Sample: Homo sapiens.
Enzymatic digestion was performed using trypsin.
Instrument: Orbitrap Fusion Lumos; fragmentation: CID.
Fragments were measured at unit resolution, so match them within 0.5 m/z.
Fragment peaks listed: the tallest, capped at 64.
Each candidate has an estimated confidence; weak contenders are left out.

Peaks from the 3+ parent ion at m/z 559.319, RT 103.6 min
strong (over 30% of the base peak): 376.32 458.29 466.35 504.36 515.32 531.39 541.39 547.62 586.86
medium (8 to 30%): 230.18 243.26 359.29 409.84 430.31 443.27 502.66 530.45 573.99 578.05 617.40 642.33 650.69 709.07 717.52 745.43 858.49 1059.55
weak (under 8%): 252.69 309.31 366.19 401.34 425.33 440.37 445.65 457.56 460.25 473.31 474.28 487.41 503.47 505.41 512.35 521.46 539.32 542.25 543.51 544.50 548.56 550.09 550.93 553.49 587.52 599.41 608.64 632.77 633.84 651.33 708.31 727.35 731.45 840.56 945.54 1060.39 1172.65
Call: IESLSSQLSNLQK(+229.16), secure, 99%
Mods: a TMT 6/10/11-plex tag on K13
Formula: C69[13C]4H127N18[15N]O25
Calculated mass: 1674.9355 Da
Explained intensity: 44%
Backbone bonds with an ion: 9 of 12
Protein match: Lamin-B1 (LMNB1, P20700)
Position in protein: 300-312
Residues whose order the peaks leave open: I1-E2, S3-L4, S6-Q7
Fragment annotation:
- 504.36: y2
- 586.86: b11++
- 376.32: y1
- 466.35: y6++
- 409.84: y5++
- 578.05: b11-H2O++
- 745.43: b7
- 858.49: b8
- 717.52: y11++
- 642.33: b12-H2O++ or b12-NH3++
- 1059.55: b10
- 359.29: y1-NH3
- 650.69: b12++
- 573.99: y8++
- 243.26: b2
- 443.27: b4
- 252.69: y2++
- 473.31: b9++
- 945.54: b9
- 505.41: y2 isotope
- 425.33: b4-H2O
- 840.56: b8-H2O
- 727.35: b7-H2O
- 1172.65: b11
- 512.35: b5-H2O
- 487.41: y2-NH3
- 731.45: y4
- 1060.39: b10 isotope